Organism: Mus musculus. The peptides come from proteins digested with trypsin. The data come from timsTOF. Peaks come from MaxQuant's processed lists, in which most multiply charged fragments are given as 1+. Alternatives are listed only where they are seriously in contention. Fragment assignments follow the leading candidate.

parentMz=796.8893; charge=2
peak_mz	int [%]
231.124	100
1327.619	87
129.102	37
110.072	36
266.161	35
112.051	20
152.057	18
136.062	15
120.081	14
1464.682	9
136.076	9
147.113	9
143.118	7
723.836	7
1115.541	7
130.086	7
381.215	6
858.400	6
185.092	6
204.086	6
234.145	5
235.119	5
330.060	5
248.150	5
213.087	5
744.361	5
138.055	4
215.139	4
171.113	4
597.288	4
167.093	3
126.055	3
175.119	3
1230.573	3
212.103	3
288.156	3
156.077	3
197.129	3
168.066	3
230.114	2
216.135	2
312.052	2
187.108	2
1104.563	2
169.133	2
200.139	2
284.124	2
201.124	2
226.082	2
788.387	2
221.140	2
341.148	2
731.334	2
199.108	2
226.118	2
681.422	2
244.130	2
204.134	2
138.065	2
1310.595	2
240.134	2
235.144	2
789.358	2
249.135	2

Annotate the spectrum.
H immonium	110.072
F immonium	120.081
y1-18	129.102
y1-17	130.086
y1	147.113
int. PD-28	185.092
int. SV	187.108
int. PD	213.087
y2-18	216.135
y2	234.145
int. HP	235.119
b2-18	248.150
b2-17	249.135
b2	266.161
int. PDA	284.124
y3	381.215
y5	597.288
b13^2	723.836
y6	744.361
parent-17^2	788.387
y7	858.400
y10	1115.541
y11	1230.573
y12-17	1310.595
y12	1327.619
y13	1464.682

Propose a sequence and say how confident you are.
{"KHPDASVNFSEFSK": "99%"}

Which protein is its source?
High mobility group protein B1 (Hmgb1, P63158), residues 30 to 43 (not unique: other genes encoding it, 1).